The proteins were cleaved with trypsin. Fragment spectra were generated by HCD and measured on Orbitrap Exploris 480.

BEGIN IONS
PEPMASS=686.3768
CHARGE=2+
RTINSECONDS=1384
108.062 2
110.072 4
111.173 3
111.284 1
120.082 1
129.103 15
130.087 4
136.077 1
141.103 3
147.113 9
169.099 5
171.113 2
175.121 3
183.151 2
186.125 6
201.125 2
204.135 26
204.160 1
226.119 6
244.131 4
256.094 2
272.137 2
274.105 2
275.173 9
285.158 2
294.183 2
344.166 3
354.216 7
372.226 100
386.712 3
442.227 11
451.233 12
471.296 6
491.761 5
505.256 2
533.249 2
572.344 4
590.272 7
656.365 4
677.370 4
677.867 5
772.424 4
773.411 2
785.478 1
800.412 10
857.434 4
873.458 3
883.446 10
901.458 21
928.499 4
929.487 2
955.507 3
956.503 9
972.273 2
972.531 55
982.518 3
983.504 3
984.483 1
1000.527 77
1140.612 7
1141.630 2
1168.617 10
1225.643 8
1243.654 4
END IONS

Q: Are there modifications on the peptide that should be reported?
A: Modifications to report: none.

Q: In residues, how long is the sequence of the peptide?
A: Number of residues: 13.

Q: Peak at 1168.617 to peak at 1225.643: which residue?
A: The gap equals 57.026 and corresponds to glycine (G), which has a residue mass of 57.021.

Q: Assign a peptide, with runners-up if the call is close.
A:
#1 RDNFGPITVPAGK, 99%

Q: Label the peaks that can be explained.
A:
m/z 120.082: F immonium
m/z 129.103: y1-H2O
m/z 130.087: y1-NH3
m/z 141.103: PA-CO internal
m/z 147.113: y1
m/z 169.099: PA internal
m/z 186.125: y2-H2O
m/z 201.125: TV internal
m/z 204.135: y2
m/z 226.119: PAG internal
m/z 272.137: b2
m/z 275.173: y3
m/z 344.166: b6²⁺
m/z 354.216: y4-H2O
m/z 372.226: y4
m/z 442.227: b8-H2O²⁺
m/z 451.233: b8²⁺
m/z 471.296: y5
m/z 491.761: b9-H2O²⁺
m/z 505.256: a4
m/z 533.249: b4
m/z 572.344: y6
m/z 590.272: b5
m/z 677.370: parent-H2O²⁺
m/z 677.867: parent-NH3²⁺
m/z 800.412: b7
m/z 873.458: a8
m/z 883.446: b8-H2O
m/z 901.458: b8
m/z 972.531: a9
m/z 982.518: b9-H2O
m/z 983.504: b9-NH3
m/z 1000.527: b9
m/z 1168.617: b11
m/z 1225.643: b12

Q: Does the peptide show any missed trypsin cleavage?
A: Missed cleavage count: 1; located after R1.

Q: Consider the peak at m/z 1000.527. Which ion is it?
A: That peak, m/z 1000.527, is b9: the first 9 residues (RDNFGPITV), charge 1+.